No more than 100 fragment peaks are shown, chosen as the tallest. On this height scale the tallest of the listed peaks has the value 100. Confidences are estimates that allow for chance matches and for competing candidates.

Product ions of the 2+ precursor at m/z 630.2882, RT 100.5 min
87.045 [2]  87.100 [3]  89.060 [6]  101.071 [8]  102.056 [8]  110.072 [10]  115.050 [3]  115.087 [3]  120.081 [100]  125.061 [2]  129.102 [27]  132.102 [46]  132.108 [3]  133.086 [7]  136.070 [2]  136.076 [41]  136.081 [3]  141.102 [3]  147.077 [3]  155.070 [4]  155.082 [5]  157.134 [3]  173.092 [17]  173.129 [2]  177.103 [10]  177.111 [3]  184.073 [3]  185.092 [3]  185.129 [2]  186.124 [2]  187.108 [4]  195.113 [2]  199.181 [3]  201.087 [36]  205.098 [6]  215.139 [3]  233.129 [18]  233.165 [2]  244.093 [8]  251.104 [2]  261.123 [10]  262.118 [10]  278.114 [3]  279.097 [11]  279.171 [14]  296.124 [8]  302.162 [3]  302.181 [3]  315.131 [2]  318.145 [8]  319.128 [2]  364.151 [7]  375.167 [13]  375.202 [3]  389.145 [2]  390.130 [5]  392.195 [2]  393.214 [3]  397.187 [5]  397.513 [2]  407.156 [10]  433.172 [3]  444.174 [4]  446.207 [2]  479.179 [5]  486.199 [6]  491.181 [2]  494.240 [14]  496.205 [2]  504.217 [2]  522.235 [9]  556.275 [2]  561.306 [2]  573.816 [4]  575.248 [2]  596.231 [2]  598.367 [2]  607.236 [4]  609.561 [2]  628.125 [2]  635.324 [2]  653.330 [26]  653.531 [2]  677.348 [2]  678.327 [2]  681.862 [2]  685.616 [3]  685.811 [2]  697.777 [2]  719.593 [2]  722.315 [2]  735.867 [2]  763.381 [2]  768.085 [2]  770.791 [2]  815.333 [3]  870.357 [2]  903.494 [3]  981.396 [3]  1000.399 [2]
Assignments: 132.102 [y1 +L] | 279.171 [y2 +F] | 393.214 [y4 +GG] | 556.275 [y5 +Y] | 653.330 [y6 +P] | 201.087 [b2 +AE] | 364.151 [b3 +Y] | 479.179 [b4 +D] | 607.236 [b5 +Q] | 981.396 [b9] | 375.202 [y4-18] | 173.092 [a2] | 115.050 [GG internal] | 177.103 [GF-28 internal] | 205.098 [GF internal] | 233.129 [PY-28 internal] | 244.093 [DQ internal] | 251.104 [YD-28 internal] | 261.123 [PY internal] | 262.118 [GGF internal] | 278.114 [YGG internal] | 279.097 [YD internal] | 318.145 [PYG internal] | 375.167 [PYGG internal] | 407.156 [YDQ internal] | 446.207 [QPYG internal] | 522.235 [PYGGF internal] | 101.071 [imm Q] | 102.056 [imm E] | 120.081 [imm F] | 136.076 [imm Y]
Likeliest peptide: AEYDQPYGGFL (0.99)
Mods: none | Formula: C59H78N12O19 | Monoisotopic mass: 1258.5506 Da | Error: +8.9 ppm | Share of listed intensity explained: 65% | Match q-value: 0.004 | From protein: Cyclin-G-associated kinase (GAK, O14976)

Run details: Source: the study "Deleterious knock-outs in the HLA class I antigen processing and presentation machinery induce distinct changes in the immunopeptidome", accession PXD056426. organism=Homo sapiens. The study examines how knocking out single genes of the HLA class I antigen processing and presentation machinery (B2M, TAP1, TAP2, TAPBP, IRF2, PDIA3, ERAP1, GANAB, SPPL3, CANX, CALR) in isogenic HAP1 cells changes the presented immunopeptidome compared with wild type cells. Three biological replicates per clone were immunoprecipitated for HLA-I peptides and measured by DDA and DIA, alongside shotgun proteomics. Which protease was used? None; the peptides were measured undigested. Which instrument and fragmentation? Q Exactive HF and HCD.